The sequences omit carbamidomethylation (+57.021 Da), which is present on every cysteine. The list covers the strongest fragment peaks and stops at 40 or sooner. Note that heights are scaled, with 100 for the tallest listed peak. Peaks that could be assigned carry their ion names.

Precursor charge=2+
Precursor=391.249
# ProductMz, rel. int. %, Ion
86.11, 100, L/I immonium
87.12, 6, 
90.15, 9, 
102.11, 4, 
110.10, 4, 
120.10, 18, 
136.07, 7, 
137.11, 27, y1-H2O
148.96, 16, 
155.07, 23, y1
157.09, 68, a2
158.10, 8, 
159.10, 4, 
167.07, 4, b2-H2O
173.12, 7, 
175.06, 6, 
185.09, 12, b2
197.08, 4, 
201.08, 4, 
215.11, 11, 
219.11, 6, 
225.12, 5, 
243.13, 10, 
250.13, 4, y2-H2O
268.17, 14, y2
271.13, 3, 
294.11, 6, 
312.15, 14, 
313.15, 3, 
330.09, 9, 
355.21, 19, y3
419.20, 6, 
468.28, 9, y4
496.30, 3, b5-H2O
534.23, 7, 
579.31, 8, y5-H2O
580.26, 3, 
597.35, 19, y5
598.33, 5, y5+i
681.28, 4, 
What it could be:
* AIELSLK[Label:13C(6)15N(2)] [99%]
Molecular formula: C29[13C]6H64N6[15N]2O11 | Matched intensity: 63% | Protein match: Signal transducing adapter molecule 1 (STAM, Q92783)

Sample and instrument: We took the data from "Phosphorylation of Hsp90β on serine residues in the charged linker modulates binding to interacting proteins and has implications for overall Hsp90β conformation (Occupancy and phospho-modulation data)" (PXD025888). Origin (species): Homo sapiens. The data come from Orbitrap Fusion. Fragment masses are of low resolution, good to about 0.5 m/z.